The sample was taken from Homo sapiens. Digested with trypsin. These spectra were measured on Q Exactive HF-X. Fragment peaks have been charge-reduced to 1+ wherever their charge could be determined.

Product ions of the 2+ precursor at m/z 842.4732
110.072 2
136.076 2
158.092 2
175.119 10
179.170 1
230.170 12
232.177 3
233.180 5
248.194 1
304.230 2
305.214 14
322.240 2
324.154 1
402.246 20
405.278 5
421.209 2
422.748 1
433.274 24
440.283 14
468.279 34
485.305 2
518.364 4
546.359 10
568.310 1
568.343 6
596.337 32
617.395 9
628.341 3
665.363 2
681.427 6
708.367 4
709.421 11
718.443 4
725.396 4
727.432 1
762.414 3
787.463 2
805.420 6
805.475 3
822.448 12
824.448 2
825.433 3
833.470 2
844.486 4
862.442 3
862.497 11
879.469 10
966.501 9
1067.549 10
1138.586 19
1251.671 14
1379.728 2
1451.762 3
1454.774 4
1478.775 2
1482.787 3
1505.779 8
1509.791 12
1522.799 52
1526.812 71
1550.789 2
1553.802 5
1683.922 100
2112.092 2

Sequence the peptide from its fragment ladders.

Neutral mass 1682.932 Da (precursor m/z 842.4732, 2+).

Here is the y series, read from the C-terminus and starting from water plus a proton (19.018):
y1 175.119: +156.101 = R
y? 402.246: +227.127 = a gap (could be A + R, or L/I + N, or Q + V, in either order)
y? 628.341: +226.095 = a gap (could be E + P, in either order)
y? 725.396: +97.055 = P
y? 822.448: +97.052 = P
y? 879.469: +57.021 = G
y? 966.501: +87.032 = S
y? 1067.549: +101.048 = T
y? 1138.586: +71.037 = A
y? 1251.671: +113.085 = L/I
End of the y ladder to MH+: 432.27 = Q with the terminal +304.21

The b series goes from the N-terminus, and its starting value is a proton (1.007):
b1 433.274: +432.267 = Q with the terminal +304.21
b2 546.359: +113.085 = L/I
b3 617.395: +71.036 = A
b4 718.443: +101.048 = T
b5 805.475: +87.032 = S
b6 862.497: +57.022 = G

Reading, N- to C-terminus: (tmtpro)-QLATSGPP[226.095][227.127]R (unresolved stretches are given as masses). Read L as L or I.

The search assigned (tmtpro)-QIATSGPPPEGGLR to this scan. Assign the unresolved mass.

The gap of 226.095 is PE, calculated 226.095.
The gap of 227.127 is GGL, calculated 227.127.
The peptide's calculated mass is 1682.928 Da.

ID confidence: almost certain, 99%
Ion assignments: [(158.092, "y(1)-NH3"), (175.119, "y(1)"), (305.214, "whole tag"), (324.154, "int(PPE)"), (402.246, "y(4)"), (405.278, "a(1)"), (421.209, "int(PPPE)"), (433.274, "b(1)"), (518.364, "a(2)"), (546.359, "b(2)"), (617.395, "b(3)"), (628.341, "y(6)"), (708.367, "y(7)-NH3"), (718.443, "b(4)"), (725.396, "y(7)"), (787.463, "b(5)-H2O"), (805.420, "y(8)-NH3"), (805.475, "b(5)"), (822.448, "y(8)"), (833.470, "prec-H2O^2+"), (844.486, "b(6)-H2O"), (862.442, "y(9)-NH3"), (862.497, "b(6)"), (879.469, "y(9)"), (966.501, "y(10)"), (1067.549, "y(11)"), (1138.586, "y(12)"), (1251.671, "y(13)")]